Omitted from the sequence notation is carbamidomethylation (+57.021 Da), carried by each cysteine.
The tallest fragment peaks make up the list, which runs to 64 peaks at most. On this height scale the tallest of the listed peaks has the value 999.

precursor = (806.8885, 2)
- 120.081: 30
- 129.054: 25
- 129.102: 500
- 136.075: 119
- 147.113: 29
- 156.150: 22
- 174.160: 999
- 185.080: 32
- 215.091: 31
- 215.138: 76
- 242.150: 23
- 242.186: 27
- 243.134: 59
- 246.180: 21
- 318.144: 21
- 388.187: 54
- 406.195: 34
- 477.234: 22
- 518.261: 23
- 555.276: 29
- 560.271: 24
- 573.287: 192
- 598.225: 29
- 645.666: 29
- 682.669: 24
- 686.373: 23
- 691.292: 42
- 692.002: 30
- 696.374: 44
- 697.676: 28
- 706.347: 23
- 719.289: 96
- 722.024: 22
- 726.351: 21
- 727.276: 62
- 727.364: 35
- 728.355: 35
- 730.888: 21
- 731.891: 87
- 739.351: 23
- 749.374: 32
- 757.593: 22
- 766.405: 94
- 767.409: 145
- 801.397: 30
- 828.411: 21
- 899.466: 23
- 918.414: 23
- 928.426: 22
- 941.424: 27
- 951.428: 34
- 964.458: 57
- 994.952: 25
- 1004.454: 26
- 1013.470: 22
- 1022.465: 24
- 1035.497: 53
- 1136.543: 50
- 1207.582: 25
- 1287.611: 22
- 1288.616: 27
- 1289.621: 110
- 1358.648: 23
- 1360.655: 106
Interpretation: EIYATAYDIPN[Deamidated]DVK
Confidence in the match: strong, 95%
PTMs: deamidation on N11
Formula: C73H109N15O26
Calculated mass: 1611.7668 Da
Share of listed intensity explained: 34%
Bond coverage: 10 of 13
Measured neutral mass: 1611.762 Da
Peak identities:
m/z 147.113: y1
m/z 246.180: y2
m/z 573.287: y5
m/z 686.373: y6
m/z 801.397: y7
m/z 964.458: y8
m/z 1035.497: y9
m/z 1136.543: y10
m/z 1207.582: y11
m/z 243.134: b2
m/z 406.195: b3
m/z 477.234: b4
m/z 129.102: y1-H2O
m/z 555.276: y5-H2O
m/z 388.187: b3-H2O
m/z 560.271: b5-H2O
m/z 215.138: a2
m/z 136.075: immonium Y

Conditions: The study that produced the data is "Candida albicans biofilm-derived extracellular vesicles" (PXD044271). Sampled organism(s): Candida albicans. Conditions of this sample: strain: SC5314; material: biofilm-derived extracellular vesicles; medium: RPMI 1640 with HEPES; time: 48 h biofilm growth. Digestion of the proteins employed trypsin. MS/MS acquired on Q Exactive HF.